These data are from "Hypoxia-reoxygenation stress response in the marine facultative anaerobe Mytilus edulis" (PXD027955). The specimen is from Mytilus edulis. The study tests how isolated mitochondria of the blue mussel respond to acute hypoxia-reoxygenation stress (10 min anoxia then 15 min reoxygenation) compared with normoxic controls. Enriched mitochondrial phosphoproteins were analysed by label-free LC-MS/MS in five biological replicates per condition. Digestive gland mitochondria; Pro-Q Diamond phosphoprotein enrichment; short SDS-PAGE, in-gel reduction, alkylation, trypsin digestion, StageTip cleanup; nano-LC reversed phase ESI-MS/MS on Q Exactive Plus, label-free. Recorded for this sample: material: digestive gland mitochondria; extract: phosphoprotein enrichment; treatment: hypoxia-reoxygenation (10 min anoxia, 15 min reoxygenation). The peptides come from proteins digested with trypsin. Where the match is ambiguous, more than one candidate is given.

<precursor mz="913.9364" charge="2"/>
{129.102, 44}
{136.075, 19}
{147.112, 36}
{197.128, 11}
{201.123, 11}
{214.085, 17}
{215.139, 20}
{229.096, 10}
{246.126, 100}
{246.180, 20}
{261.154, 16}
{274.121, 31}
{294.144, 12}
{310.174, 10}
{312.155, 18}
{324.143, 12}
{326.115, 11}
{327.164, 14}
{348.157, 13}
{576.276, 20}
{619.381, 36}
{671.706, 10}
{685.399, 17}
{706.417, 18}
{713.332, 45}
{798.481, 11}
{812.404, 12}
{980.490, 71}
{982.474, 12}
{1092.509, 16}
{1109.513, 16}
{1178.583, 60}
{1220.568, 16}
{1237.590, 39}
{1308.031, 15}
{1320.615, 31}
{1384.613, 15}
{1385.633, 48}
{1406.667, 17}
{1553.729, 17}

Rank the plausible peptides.
C[+57.0215]IFGGNPTPAVHWENK - confident

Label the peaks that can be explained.
147.112 y1; 261.154 y2; 576.276 y4; 713.332 y5; 812.404 y6; 980.490 y8; 1178.583 y10; 1406.667 y13; 1553.729 y14; 274.121 b2; 129.102 y1-H2O; 246.126 a2; 324.143 internal-HW

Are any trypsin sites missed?
Zero.